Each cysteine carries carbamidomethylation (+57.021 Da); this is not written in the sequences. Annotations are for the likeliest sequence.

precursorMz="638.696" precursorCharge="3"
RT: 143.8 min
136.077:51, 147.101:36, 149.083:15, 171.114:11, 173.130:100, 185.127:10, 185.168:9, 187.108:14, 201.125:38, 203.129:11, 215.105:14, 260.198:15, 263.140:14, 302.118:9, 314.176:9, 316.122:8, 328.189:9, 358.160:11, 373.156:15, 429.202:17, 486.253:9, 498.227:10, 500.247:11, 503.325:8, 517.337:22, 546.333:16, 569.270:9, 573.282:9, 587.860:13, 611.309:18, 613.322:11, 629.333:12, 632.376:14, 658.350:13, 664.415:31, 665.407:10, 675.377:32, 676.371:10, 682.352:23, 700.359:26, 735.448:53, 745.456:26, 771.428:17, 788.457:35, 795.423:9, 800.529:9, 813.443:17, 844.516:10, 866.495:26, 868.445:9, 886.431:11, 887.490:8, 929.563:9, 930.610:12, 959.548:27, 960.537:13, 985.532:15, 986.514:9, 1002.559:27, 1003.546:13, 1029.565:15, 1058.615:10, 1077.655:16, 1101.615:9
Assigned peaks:
m/z 260.198: y2
m/z 546.333: y4
m/z 675.377: y5
m/z 788.457: y6
m/z 1002.559: y8
m/z 1101.615: y9
m/z 201.125: b2
m/z 629.333: b6
m/z 700.359: b7
m/z 813.443: b8
m/z 658.350: y5-NH3
m/z 771.428: y6-NH3
m/z 985.532: y8-NH3
m/z 498.227: b5-H2O
m/z 611.309: b6-H2O
m/z 682.352: b7-H2O
m/z 795.423: b8-H2O
m/z 173.130: a2
m/z 314.176: ELA internal
m/z 328.189: LVD internal
m/z 429.202: LADE internal
First choice: SLADELALVDVLEDK(carb)LK, 90%
Elemental formula: C84H144N20O30; Theoretical neutral mass: 1913.0357 Da; Bond coverage: 9 of 16; Protein match: L-lactate dehydrogenase B chain (LDHB, P07195); Residues: 44-60; Organism: Homo sapiens; Observed mass: 1913.066 Da; Order not shown by the fragments: S1-L2, A3-L6, D10-V11, D14-K15, L16-K17

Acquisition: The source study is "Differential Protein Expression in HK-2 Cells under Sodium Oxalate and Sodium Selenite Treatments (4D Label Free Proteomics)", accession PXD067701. The sample was taken from Homo sapiens. Sample details: strain: HK-2; material: cells. Protease: trypsin. Mass spectrometer Q Exactive, fragmentation HCD.